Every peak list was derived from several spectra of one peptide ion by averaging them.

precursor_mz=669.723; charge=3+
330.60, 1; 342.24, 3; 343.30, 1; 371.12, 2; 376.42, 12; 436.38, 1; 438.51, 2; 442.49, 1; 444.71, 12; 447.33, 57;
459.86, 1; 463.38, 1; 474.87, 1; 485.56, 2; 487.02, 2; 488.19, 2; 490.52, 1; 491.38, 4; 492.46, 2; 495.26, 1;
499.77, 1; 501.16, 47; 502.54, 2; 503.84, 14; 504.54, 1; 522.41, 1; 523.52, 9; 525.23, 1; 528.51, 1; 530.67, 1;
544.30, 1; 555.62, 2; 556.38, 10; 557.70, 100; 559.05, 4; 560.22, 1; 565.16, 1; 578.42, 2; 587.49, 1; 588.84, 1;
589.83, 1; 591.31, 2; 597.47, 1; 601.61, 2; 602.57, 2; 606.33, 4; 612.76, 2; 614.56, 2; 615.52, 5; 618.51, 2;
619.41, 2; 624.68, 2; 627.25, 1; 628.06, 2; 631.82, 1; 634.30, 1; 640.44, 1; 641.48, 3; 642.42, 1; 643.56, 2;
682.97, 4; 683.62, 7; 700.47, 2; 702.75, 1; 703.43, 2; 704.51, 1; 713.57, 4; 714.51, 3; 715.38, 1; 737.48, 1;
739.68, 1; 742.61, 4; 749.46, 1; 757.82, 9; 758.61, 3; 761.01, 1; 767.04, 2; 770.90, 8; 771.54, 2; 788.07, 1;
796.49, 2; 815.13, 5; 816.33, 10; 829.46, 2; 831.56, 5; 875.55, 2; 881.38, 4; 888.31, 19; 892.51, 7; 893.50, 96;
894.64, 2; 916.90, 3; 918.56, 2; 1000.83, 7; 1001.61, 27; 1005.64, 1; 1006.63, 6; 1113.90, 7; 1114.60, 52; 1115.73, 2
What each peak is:
376.42,y1
523.52,y2
796.49,y4
893.50,y5
447.33,y5^2
1006.63,y6
503.84,y6^2
682.97,y10^2
643.56,b4
831.56,b6
888.31,b7
444.71,b7^2
1001.61,b8
501.16,b8^2
1114.60,b9
557.70,b9^2
816.33,b13^2
875.55,y5-H2O
894.64,y5 isotope
1115.73,b9 isotope
Candidates:
- (tmt)-SNLVGMGIIPLC(cam)FK(tmt): almost certain
PTMs: a TMT 6/10/11-plex tag on the N-terminus, carbamidomethylation on C12 and a TMT 6/10/11-plex tag on K14
Formula: C86[13C]8H157N19[15N]2O22S2
Calculated monoisotopic mass: 2006.1463 Da
Share of listed intensity explained: 71%

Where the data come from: The sample under study is from Zea mays. The experiment used CID for fragmentation. Fragment tolerance: 0.5 m/z.